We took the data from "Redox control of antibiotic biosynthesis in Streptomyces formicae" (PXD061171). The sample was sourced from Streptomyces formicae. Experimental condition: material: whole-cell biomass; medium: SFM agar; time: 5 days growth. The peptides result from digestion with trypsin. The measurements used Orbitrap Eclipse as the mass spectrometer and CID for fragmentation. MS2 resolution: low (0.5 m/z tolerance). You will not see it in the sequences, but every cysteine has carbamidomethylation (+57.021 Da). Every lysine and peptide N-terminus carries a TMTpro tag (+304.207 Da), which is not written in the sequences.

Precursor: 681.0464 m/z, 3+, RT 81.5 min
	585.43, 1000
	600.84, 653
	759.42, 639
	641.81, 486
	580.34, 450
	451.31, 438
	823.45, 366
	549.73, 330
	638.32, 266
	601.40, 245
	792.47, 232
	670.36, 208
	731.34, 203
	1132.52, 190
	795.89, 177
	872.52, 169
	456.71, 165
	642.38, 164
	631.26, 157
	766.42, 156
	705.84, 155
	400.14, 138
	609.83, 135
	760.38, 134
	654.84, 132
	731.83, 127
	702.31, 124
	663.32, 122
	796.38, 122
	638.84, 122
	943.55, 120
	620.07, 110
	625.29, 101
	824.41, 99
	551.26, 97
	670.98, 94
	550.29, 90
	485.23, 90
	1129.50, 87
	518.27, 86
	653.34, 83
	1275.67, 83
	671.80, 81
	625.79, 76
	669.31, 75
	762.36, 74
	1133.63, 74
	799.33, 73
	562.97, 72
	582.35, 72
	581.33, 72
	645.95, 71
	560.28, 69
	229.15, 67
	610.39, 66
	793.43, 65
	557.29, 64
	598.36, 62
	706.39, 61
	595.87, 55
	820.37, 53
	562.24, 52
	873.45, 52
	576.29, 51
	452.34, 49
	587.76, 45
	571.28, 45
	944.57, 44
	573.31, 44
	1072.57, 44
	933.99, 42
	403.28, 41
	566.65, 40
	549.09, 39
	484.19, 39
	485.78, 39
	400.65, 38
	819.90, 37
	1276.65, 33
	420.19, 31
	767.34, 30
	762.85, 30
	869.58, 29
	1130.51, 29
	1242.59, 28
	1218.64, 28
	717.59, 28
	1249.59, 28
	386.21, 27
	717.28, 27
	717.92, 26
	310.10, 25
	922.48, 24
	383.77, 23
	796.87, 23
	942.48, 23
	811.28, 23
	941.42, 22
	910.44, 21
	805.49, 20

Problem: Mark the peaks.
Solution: {"y1": 451.31, "y1 iso1": 452.34, "b7-H2O 2+": 551.26, "b7 2+": 560.28, "y2": 580.34, "y2 iso1": 581.33, "b2": 582.35, "b8-H2O 2+": 600.84, "b8 2+": 609.83, "y8 2+": 625.29, "b9 2+": 638.32, "b10 2+": 731.34, "y3": 766.42, "y3 iso1": 767.34, "b4": 792.47, "b4 iso1": 793.43, "b11 2+": 795.89, "y4-H2O": 805.49, "y4": 823.45, "y4 iso1": 824.41, "b5-NH3": 872.52, "b5-NH3 iso1": 873.45, "y5": 922.48, "b8": 1218.64, "y8": 1249.59, "b9": 1275.67, "b9 iso1": 1276.65}

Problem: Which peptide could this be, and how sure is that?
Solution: YNPLPETVGWEK
Chance of being right: 0.99

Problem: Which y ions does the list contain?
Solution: y1, y2, y3, y4, y5 and y8.

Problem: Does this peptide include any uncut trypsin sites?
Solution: Zero missed sites.

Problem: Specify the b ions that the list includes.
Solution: b2, b4, b7, b8, b9, b10 and b11.

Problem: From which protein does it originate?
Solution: Oligopeptide ABC transporter, periplasmic oligopeptide-binding protein OppA (KY5_0067, A0A291Q0Q4), residues 549 to 560.